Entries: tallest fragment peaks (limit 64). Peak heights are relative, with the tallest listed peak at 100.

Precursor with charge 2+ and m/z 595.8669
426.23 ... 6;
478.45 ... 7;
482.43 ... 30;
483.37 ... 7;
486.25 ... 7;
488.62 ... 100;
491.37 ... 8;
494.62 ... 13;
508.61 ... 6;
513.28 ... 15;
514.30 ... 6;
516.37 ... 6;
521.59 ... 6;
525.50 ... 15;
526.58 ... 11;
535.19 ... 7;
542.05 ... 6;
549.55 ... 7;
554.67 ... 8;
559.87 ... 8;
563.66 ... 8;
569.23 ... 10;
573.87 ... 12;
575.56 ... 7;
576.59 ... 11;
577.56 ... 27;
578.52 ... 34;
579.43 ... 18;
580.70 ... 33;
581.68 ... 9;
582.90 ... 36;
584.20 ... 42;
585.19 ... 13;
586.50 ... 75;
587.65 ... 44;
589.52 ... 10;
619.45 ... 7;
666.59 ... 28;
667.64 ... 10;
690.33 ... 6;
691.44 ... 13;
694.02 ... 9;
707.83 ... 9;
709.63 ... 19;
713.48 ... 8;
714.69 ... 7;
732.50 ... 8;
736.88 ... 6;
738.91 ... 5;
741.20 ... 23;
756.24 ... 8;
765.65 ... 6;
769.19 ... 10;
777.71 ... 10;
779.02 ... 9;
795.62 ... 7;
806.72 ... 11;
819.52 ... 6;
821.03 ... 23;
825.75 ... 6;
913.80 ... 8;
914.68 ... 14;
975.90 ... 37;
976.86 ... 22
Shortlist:
#1 SQPLVAIPIPR 98%
Bonds covered: 5 of 10 | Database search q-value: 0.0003 | Measured neutral mass: 1189.719 Da
Labelled peaks:
426.23 ... 6 "?";
478.45 ... 7 "?";
482.43 ... 30 "y4";
483.37 ... 7 "y4 iso1";
486.25 ... 7 "?";
488.62 ... 100 "y9^2";
491.37 ... 8 "?";
494.62 ... 13 "?";
508.61 ... 6 "?";
513.28 ... 15 "?";
514.30 ... 6 "?";
516.37 ... 6 "?";
521.59 ... 6 "?";
525.50 ... 15 "b5";
526.58 ... 11 "?";
535.19 ... 7 "?";
542.05 ... 6 "?";
549.55 ... 7 "?";
554.67 ... 8 "?";
559.87 ... 8 "?";
563.66 ... 8 "?";
569.23 ... 10 "?";
573.87 ... 12 "?";
575.56 ... 7 "?";
576.59 ... 11 "?";
577.56 ... 27 "?";
578.52 ... 34 "b6-H2O or y5-NH3";
579.43 ... 18 "?";
580.70 ... 33 "?";
581.68 ... 9 "?";
582.90 ... 36 "?";
584.20 ... 42 "?";
585.19 ... 13 "?";
586.50 ... 75 "p-H2O^2";
587.65 ... 44 "?";
589.52 ... 10 "?";
619.45 ... 7 "?";
666.59 ... 28 "y6";
667.64 ... 10 "y6 iso1";
690.33 ... 6 "?";
691.44 ... 13 "?";
694.02 ... 9 "?";
707.83 ... 9 "?";
709.63 ... 19 "b7";
713.48 ... 8 "?";
714.69 ... 7 "?";
732.50 ... 8 "?";
736.88 ... 6 "?";
738.91 ... 5 "?";
741.20 ... 23 "?";
756.24 ... 8 "?";
765.65 ... 6 "y7";
769.19 ... 10 "?";
777.71 ... 10 "?";
779.02 ... 9 "?";
795.62 ... 7 "?";
806.72 ... 11 "b8";
819.52 ... 6 "?";
821.03 ... 23 "?";
825.75 ... 6 "?";
913.80 ... 8 "?";
914.68 ... 14 "?";
975.90 ... 37 "y9";
976.86 ... 22 "y9 iso1"

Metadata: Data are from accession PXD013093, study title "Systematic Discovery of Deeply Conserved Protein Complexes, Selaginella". The origin of the sample is Selaginella moellendorffii. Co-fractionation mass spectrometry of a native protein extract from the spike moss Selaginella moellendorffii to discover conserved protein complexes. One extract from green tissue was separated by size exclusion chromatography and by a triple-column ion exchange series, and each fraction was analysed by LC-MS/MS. Conditions of this sample: run type: fraction series; material: green tissue; extract: native protein extract, size exclusion chromatography; fraction: SEC fraction 06. The peptides result from digestion with trypsin. Instrument: Orbitrap Fusion Lumos. Expect fragment mass errors of up to 0.5 m/z.